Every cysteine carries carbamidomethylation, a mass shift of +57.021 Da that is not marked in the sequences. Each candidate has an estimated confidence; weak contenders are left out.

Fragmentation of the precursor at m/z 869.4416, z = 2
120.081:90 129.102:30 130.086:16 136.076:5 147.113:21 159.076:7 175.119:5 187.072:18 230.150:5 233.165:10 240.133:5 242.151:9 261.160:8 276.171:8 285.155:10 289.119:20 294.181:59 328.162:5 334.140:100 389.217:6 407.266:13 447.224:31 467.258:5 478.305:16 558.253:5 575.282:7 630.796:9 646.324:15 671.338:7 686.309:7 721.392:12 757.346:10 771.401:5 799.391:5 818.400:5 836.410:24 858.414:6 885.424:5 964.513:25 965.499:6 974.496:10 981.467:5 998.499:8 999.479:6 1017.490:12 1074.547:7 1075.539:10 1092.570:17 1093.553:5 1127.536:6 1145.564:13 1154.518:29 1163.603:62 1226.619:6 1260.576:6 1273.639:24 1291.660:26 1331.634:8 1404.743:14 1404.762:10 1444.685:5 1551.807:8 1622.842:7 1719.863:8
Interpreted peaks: 147.113 -> y1 | 294.181 -> y2 | 407.266 -> y3 | 478.305 -> y4 | 721.392 -> y6 | 836.410 -> y7 | 964.513 -> y8 | 1092.570 -> y9 | 1163.603 -> y10 | 1291.660 -> y11 | 1404.743 -> y12 | 1551.807 -> y13 | 1622.842 -> y14 | 187.072 -> b2 | 334.140 -> b3 | 447.224 -> b4 | 575.282 -> b5 | 646.324 -> b6 | 1017.490 -> b9 | 1260.576 -> b11 | 630.796 -> b11++ | 1331.634 -> b12 | 1444.685 -> b13 | 129.102 -> y1-H2O | 130.086 -> y1-NH3 | 276.171 -> y2-H2O | 818.400 -> y7-H2O | 1074.547 -> y9-H2O | 1075.539 -> y9-NH3 | 1273.639 -> y11-H2O | 558.253 -> b5-NH3 | 757.346 -> b7-NH3 | 999.479 -> b9-H2O | 159.076 -> a2 | 233.165 -> internal FL-CO | 242.151 -> internal LQ | 261.160 -> internal FL | 328.162 -> internal QAQ | 389.217 -> internal FLQ | 120.081 -> imm F
Matches:
- DAFLQAQKDNEALFK (near certain, 99%)
Modified residues: none | Chemical formula: C78H120N20O25 | Precursor mass error: -2.7 ppm | Matched intensity: 80% | Backbone bonds with an ion: 13 of 14 | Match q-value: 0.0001 | Precursor neutral mass: 1736.869 Da

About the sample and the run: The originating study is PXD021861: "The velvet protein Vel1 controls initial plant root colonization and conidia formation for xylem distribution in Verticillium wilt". The sample originates from Verticillium dahliae JR2. Sample details: strain: JR2; material: mycelium; medium: potato dextrose medium; time: 72 h growth; extract: GFP-Trap affinity pull-down. Digestion of the proteins employed trypsin. Acquisition instrument: Q Exactive HF. Fragment peaks have been charge-reduced to 1+ wherever their charge could be determined.